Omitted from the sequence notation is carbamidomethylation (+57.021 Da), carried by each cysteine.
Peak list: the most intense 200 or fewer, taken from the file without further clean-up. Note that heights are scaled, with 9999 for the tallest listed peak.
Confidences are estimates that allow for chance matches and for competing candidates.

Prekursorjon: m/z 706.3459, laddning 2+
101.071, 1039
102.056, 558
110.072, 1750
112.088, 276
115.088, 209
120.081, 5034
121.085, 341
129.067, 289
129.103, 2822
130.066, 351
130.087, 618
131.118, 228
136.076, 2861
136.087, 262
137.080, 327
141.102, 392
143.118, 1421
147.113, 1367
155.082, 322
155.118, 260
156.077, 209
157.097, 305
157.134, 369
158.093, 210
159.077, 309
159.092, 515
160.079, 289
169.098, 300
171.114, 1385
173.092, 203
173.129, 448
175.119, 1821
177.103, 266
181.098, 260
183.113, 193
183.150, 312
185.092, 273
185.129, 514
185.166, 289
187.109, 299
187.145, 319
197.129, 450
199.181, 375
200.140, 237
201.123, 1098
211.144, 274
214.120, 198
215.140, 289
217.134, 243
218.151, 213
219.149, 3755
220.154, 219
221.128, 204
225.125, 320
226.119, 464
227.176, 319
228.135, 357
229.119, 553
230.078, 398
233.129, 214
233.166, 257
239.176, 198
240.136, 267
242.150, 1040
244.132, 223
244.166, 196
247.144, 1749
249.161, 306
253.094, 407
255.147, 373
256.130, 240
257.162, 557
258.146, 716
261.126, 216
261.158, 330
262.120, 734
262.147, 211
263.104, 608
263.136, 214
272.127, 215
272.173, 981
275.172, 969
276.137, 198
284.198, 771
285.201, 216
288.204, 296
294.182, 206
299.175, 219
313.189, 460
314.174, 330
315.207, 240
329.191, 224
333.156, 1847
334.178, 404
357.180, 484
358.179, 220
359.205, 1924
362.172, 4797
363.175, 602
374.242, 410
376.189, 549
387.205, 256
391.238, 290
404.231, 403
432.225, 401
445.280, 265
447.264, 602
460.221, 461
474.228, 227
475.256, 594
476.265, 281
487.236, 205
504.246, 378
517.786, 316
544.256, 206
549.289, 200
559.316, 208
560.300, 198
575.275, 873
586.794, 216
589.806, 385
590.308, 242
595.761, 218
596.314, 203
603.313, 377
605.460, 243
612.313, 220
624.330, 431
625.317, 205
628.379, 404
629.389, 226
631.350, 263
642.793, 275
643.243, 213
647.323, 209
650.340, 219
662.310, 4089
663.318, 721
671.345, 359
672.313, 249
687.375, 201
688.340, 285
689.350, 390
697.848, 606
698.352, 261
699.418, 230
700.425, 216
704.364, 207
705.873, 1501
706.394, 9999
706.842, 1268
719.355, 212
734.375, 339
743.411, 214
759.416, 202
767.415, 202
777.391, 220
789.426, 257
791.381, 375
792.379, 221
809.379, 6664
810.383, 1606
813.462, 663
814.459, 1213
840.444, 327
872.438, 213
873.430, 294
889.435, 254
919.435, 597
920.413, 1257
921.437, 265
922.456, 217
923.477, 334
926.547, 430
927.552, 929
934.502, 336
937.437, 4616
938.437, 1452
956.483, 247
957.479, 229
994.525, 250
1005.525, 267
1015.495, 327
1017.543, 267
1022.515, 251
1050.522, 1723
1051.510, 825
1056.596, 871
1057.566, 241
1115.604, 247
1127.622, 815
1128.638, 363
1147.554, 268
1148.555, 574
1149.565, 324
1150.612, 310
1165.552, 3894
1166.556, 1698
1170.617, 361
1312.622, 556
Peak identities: 175.119: y1 | 272.173: y2 | 359.205: y3 | 474.228: y4 | 575.275: y5 | 662.310: y6 | 809.379: y7 | 937.437: y8 | 1050.522: y9 | 1165.552: y10 | 1312.622: y11 | 247.144: b2 | 362.172: b3 | 475.256: b4 | 603.313: b5 | 158.093: y1-NH3 | 255.147: y2-NH3 | 919.435: y8-H2O | 920.413: y8-NH3 | 460.221: y8-H2O 2+ | 921.437: b8-NH3 | 219.149: a2 | 334.178: a3 | 447.264: a4 | 157.097: internal SP-CO | 185.092: internal SP | 201.123: internal DL-CO | 229.119: internal DL | 242.150: internal LQ | 263.104: internal FD | 276.137: internal QF | 357.180: internal DLQ | 376.189: internal FDL | 504.246: internal FDLQ | 101.071: Imm-Q | 112.088: Imm-R-NH3 | 120.081: Imm-F | 121.085: Imm-F iso1 | 220.154: a2 iso1 | 363.175: b3 iso1 | 663.318: y6 iso1 | 810.383: y7 iso1 | 938.437: y8 iso1 | 1166.556: y10 iso1
Peptide call: VFDLQFSTDSPR - 99%
Modifications: none
Elemental formula: C63H94N16O21
Precursor error: -0.5 ppm
Explained intensity: 45%
Cleavages seen: 11 of 11
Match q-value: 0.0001
Protein's organism: Homo sapiens

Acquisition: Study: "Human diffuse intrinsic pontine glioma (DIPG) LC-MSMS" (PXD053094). Source organism: Homo sapiens. Recorded for this sample: material: anti-Flag immunoprecipitate from whole-cell lysate; extract: Flag affinity pull-down, SDS-PAGE gel bands. Digest: trypsin. Tandem mass spectra were obtained on Q Exactive HF by means of HCD fragmentation.